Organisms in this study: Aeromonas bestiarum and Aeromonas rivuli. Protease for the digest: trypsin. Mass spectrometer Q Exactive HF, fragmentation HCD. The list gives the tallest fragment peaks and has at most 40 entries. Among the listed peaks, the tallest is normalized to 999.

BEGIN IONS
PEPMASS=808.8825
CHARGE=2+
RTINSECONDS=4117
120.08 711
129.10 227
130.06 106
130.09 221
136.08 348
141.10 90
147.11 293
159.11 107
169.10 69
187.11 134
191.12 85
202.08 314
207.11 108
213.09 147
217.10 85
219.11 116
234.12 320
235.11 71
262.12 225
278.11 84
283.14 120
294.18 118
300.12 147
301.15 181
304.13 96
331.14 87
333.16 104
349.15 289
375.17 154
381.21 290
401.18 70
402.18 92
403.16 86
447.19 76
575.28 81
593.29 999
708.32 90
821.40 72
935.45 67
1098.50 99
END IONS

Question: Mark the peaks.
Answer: 593.29 [y5+] | 120.08 [immonium F] | 136.08 [immonium Y] | 234.12 [internal NF-CO] | 202.08 [internal SN] | 147.11 [y1+] | 381.21 [y3+] | 349.15 [internal SNF] | 129.10 [y1-H2O+] | 262.12 [internal NF] | 130.09 [y1-NH3+] | 301.15 [b3+] | 300.12 [internal PDS] | 213.09 [internal DP] | 187.11 [b2+] | 283.14 [b3-H2O+] | 294.18 [y2+] | 219.11 [internal FA] | 207.11 [internal AY-CO] | 159.11 [a2+] | 333.16 [internal NFA] | 1098.50 [y9+] | 708.32 [y6+] | 331.14 [internal SNF-H2O] | 191.12 [internal FA-CO] | 278.11 [internal YN] | 575.28 [y5-H2O+] | 447.19 [internal PDSF] | 821.40 [y7+] | 235.11 [internal AY] | 169.10 [b2-H2O+] | 935.45 [y8+]

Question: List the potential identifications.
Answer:
  VSNFAYNLDPDSFK [secure, 99%]

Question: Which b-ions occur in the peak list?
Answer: b2 and b3.

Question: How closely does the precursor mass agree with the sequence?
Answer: From the calculated m/z, 808.8832, an error of -0.9 ppm follows.